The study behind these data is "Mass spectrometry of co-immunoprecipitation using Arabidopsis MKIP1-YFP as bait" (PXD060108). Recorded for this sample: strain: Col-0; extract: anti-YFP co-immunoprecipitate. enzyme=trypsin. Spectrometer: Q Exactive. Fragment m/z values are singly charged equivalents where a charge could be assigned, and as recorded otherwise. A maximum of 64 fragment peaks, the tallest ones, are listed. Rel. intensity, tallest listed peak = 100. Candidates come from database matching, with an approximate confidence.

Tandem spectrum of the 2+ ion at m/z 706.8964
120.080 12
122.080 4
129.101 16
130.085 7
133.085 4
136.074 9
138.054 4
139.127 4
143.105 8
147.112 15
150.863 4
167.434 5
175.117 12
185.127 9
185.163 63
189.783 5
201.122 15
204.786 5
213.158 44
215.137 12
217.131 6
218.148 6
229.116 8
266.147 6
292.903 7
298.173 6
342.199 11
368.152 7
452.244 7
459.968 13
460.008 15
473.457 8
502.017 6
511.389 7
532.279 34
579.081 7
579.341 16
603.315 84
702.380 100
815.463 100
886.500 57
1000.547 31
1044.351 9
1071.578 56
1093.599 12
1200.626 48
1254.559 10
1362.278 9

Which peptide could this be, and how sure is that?
LVEANALVASVNGR (confidence 99%)

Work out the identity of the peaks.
{"702.38": "y7", "815.46": "y8", "603.32": "y6", "185.16": "a2", "886.50": "y9", "1071.58": "y11", "1200.63": "y12", "213.16": "b2", "532.28": "y5", "1000.55": "y10", "201.12": "internal-VE-28", "175.12": "y1", "342.20": "b3", "185.13": "internal-AL", "229.12": "internal-VE"}

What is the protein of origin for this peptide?
Protein CROWDED NUCLEI 2 (CRWN2, Q9SAF6), residues 188 to 201; it is shared, with other genes numbering 5.

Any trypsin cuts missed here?
No missed sites.